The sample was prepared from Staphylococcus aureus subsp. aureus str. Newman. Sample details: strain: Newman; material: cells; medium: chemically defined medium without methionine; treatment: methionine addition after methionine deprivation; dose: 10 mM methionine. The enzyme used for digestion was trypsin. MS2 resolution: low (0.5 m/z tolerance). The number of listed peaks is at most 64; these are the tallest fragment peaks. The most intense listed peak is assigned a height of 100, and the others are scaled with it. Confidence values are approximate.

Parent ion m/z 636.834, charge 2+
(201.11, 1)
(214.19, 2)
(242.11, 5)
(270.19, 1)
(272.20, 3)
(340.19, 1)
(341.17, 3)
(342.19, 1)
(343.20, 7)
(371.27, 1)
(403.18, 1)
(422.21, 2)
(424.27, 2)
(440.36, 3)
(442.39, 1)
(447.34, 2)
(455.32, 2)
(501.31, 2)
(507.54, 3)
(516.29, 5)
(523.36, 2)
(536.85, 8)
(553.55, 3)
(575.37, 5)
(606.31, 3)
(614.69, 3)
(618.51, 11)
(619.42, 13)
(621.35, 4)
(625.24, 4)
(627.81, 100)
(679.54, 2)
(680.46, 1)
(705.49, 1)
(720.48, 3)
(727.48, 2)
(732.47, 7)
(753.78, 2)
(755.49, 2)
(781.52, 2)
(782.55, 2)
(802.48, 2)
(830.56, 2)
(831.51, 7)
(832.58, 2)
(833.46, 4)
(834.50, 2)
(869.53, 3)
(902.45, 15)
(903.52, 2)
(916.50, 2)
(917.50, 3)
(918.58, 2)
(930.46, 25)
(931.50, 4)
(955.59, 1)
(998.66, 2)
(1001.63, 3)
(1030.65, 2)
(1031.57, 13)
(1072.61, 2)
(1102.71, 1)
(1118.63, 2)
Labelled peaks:
* 621.35 = y5+
* 720.48 = y6+
* 833.46 = y7+
* 930.46 = y8+
* 1031.57 = y9+
* 516.29 = y9++
* 242.11 = b2+
* 343.20 = b3+
* 440.36 = b4+
* 627.81 = precursor-H2O++
* 834.50 = y7+ isotope
* 931.50 = y8+ isotope
Sequence: (+57.02)-IATPIVAC(+57.02)NEK
P(correct): 0.85
Close rivals: other, 0.15
Mods: carbamidomethylation on the N-terminus and carbamidomethylation on C8 | Molecular formula: C54H93N15O18S | Calculated monoisotopic mass: 1271.6544 Da | Backbone bonds with an ion: 5 of 10 | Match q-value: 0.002 | Taxon: Staphylococcus aureus | Residues the ladder does not order: I1-A2, A7-K11